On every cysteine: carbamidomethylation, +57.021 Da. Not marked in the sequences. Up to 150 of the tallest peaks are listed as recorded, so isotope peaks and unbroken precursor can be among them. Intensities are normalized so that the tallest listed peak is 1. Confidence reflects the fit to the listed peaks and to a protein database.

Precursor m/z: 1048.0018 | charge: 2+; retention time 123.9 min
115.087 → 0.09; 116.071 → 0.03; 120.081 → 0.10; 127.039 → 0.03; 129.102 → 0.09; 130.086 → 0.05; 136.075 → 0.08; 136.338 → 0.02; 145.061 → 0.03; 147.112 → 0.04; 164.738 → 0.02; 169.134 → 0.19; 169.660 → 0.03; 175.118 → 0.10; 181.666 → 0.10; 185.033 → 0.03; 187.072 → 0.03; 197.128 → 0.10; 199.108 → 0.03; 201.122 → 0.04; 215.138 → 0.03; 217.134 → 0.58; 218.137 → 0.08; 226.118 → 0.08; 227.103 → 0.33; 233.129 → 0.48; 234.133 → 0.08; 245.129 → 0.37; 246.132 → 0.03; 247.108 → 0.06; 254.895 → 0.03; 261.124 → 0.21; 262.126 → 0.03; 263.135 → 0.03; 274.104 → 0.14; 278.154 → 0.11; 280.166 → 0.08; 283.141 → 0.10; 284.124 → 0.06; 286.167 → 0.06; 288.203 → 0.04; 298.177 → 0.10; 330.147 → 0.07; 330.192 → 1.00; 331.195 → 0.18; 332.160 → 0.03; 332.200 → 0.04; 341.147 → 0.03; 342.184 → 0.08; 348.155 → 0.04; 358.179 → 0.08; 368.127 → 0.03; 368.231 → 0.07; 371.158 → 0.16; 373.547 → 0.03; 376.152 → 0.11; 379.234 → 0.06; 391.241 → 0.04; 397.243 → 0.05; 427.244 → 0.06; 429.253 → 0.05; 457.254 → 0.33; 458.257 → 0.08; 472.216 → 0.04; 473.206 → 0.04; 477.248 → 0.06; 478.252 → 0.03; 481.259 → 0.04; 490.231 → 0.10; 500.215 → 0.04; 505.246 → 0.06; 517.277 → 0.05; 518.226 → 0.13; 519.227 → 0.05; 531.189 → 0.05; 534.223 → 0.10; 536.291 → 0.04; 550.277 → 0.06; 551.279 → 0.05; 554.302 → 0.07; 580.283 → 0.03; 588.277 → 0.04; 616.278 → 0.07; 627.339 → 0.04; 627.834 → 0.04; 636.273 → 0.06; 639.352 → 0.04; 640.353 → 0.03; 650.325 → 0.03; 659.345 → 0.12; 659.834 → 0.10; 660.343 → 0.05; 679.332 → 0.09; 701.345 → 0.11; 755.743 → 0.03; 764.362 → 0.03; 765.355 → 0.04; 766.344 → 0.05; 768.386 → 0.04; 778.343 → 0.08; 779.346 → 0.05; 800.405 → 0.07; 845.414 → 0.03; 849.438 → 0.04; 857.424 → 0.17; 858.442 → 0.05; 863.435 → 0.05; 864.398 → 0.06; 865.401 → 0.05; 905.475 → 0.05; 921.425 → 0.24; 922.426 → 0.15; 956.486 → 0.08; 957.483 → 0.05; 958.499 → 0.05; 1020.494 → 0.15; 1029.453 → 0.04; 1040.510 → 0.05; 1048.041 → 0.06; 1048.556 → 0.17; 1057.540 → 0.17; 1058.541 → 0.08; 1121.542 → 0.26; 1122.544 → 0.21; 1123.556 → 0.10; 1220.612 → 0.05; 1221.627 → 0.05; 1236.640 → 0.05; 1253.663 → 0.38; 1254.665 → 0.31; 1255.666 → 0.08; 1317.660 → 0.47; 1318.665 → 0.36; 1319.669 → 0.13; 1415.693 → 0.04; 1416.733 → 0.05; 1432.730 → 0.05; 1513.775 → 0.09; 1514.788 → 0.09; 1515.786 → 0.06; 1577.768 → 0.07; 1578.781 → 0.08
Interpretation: SGEPFPYPVTVGYM(+15.99)YIMK, probability 99%
Mass error: +2.3 ppm
Intensity explained: 43%
Cleavages seen: 15 of 17
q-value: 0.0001
Neutral mass: 2093.989 Da
Fragment assignments: y11+ 1317.660, y11-CH4SO+ 1253.663, y11+ 13C 1318.665, y11-CH4SO+ 13C 1254.665, y9+ 1121.542, y7+ 921.425, y9+ 13C 1122.544, y7-CH4SO+ 857.424, y9-CH4SO+ 1057.540, b4+ 371.158, y8+ 1020.494, y7+ 13C 922.426, b3+ 274.104, y11+ 13C2 1319.669, b5+ 518.226, y5+ 701.345, y2+ 278.154, immonium F 120.081, a5+ 490.231, internal PVT 298.177, y9+ 13C2 1123.556, y13-CH4SO+ 13C 1514.788, y1-H2O+ 129.102, y13-CH4SO+ 1513.775, y9-CH4SO+ 13C 1058.541, internal PFP 342.184, b7+ 778.343, immonium Y 136.075, internal PYP 358.179, y13+ 13C 1578.781, internal PVT-H2O 280.166, y11-CH4SO+ 13C2 1255.666, y13+ 1577.768, y4+ 554.302, y6-CH4SO+ 800.405, internal PFPY 505.246, internal GEP 284.124, y13-CH4SO+ 13C2 1515.786, y6+ 864.398, internal GYM(+15.99)Y 531.189, b5+ 13C 519.227, y6+ 13C 865.401, y12-CH4SO+ 1416.733, y10+ 1220.612, internal PVTV 397.243, b7+ 13C 779.346, y1-NH3+ 130.086, y1+ 147.112, b5-H2O+ 500.215, y4-H2O+ 536.291, y3+ 391.241, y11-H2O++ 650.325, b2+ 145.061, internal GYM(+15.99) 368.127

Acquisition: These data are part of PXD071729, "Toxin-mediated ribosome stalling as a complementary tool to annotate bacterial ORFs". The biological material was derived from Mycobacterium tuberculosis H37Rv. Enzymatic digestion was performed using trypsin. The mass spectrometer was Orbitrap Eclipse.